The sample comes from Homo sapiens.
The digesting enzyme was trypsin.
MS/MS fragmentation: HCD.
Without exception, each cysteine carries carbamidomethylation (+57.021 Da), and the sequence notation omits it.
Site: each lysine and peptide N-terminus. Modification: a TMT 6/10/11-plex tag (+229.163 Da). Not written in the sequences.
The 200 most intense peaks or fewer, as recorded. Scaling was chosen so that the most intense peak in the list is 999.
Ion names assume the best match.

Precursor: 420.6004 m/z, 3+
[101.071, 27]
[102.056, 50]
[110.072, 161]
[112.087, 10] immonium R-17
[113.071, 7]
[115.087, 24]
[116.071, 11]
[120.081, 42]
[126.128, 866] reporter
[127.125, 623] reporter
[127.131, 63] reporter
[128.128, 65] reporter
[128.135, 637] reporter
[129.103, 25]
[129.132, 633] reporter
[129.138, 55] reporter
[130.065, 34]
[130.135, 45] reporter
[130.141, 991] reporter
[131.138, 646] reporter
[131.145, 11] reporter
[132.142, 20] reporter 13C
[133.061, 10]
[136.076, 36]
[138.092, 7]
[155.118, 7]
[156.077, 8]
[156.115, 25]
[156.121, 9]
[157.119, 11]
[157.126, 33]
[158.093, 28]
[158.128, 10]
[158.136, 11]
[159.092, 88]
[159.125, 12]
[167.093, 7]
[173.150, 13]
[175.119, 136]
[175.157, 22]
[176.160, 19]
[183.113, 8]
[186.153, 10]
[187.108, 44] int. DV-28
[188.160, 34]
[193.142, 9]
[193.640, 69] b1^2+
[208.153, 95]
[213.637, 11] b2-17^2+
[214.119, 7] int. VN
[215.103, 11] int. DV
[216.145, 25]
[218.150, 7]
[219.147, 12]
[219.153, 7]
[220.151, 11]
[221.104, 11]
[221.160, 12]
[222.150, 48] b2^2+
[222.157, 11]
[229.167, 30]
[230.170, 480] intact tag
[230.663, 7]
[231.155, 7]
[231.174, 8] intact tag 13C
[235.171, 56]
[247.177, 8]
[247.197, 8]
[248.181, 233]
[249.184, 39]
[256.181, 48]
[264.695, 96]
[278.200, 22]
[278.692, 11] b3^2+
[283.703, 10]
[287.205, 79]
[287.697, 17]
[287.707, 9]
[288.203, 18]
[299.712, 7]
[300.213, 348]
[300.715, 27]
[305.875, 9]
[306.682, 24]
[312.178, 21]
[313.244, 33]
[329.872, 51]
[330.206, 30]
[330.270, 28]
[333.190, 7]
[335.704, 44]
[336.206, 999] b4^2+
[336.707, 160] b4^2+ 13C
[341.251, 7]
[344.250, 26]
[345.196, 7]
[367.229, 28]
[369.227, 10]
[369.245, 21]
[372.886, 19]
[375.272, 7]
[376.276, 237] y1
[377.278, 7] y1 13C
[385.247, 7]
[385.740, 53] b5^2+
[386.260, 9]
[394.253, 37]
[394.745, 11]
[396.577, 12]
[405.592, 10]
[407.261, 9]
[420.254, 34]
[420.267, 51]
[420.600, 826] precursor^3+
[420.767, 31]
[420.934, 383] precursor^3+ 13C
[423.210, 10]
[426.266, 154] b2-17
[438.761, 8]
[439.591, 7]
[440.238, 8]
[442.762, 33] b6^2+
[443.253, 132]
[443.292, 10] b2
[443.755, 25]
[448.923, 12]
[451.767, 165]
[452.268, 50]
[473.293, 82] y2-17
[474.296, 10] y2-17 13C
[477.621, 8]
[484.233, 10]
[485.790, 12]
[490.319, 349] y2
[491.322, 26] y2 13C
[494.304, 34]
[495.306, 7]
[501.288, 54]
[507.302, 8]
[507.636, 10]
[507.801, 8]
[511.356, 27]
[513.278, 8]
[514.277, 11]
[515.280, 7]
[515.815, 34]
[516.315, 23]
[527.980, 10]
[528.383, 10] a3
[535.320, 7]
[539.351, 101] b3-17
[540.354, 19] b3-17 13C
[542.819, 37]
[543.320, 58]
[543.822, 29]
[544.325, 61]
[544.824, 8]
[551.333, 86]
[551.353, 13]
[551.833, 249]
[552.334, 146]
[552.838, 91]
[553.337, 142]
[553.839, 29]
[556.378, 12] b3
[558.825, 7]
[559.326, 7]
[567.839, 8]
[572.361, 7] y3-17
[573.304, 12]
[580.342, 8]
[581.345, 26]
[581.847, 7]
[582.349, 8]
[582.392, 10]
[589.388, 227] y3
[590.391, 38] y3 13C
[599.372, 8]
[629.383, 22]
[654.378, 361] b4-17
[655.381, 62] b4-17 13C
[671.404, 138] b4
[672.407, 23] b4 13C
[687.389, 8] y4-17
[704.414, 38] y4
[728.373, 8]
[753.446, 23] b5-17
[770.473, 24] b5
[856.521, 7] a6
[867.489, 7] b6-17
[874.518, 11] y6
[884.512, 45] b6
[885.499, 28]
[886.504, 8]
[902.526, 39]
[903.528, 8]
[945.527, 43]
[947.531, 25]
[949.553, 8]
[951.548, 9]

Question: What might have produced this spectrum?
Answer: {"RGLDVNK": 0.99}

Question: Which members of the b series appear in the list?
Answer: b1, b2, b3, b4, b5 and b6.

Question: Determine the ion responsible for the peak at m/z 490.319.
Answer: The annotation at m/z 490.319 is y2, which stands for the last 2 residues (NK), charge 1+.

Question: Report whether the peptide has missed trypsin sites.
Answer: 1, located after R1.